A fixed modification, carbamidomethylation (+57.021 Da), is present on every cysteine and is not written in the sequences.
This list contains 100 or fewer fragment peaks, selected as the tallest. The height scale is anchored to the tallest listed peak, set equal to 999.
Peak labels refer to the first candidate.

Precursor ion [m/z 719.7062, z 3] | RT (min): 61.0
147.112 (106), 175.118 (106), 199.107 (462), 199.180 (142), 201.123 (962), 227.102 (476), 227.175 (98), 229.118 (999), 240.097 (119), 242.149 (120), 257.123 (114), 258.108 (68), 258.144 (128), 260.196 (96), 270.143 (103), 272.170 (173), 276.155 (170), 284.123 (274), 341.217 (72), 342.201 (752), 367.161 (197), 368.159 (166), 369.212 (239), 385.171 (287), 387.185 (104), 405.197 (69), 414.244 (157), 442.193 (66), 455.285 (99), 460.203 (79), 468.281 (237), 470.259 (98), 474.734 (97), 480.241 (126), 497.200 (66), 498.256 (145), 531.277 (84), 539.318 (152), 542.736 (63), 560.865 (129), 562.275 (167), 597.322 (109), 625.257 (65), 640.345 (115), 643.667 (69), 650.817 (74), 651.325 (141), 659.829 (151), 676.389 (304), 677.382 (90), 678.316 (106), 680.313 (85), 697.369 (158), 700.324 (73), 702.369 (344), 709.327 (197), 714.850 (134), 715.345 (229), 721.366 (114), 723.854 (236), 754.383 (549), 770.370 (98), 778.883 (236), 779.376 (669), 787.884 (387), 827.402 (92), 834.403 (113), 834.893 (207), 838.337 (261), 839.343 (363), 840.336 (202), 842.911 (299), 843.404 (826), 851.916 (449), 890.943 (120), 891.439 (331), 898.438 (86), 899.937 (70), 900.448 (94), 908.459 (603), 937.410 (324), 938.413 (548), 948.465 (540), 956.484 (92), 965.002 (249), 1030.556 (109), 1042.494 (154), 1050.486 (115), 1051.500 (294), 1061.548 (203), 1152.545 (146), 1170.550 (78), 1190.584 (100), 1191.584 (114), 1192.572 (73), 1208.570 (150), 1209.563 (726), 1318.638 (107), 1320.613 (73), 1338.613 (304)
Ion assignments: 229.12 = b2, 201.12 = a2, 843.40 = y16-NH3++, 342.20 = b3, 779.38 = y15-NH3++, 908.46 = y17++, 754.38 = y8, 948.47 = y10, 227.10 = internal PE, 199.11 = internal PE-CO, 851.92 = y16++, 787.88 = y15++, 702.37 = b12++, 891.44 = y9, 842.91 = y16-H2O++, 284.12 = internal GPE, 965.00 = y18++, 778.88 = y15-H2O++, 723.85 = y14++, 715.35 = y14-NH3++, 1061.55 = y11, 272.17 = y2, 697.37 = y7, 414.24 = y4, 659.83 = y13++, 199.18 = internal IL-CO, 714.85 = y14-H2O++, 242.15 = internal LQ, 640.35 = y6, 257.12 = internal QQ, 1191.58 = y12 isotope, 1318.64 = y13, 175.12 = y1, 1190.58 = y12, 455.29 = b4, 227.18 = internal IL, 474.73 = y10++, 956.48 = y18-NH3++, 531.28 = y11++, 650.82 = y13-H2O++, 899.94 = y17-NH3++, 643.67 = y18+++, 258.11 = internal QQ(+0.98)
Top hit: DILLQQQQQ(+0.98)LGHGGPEAAPR, probability 0.80 or DILLQQQQ(+0.98)QLGHGGPEAAPR, probability 0.20
Protein: Interferon regulatory factor 2-binding protein 2 (IRF2BP2, Q7Z5L9); Location: 90-109; Protein's organism: Homo sapiens; Precursor neutral mass: 2156.097 Da

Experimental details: Sample from Homo sapiens. Conditions of this sample: strain: NB4; material: cells; medium: RPMI-1640; method: label-free nanoLC-MS/MS, Q Exactive, Top10 HCD. For digestion, trypsin was used. Acquired with HCD fragmentation.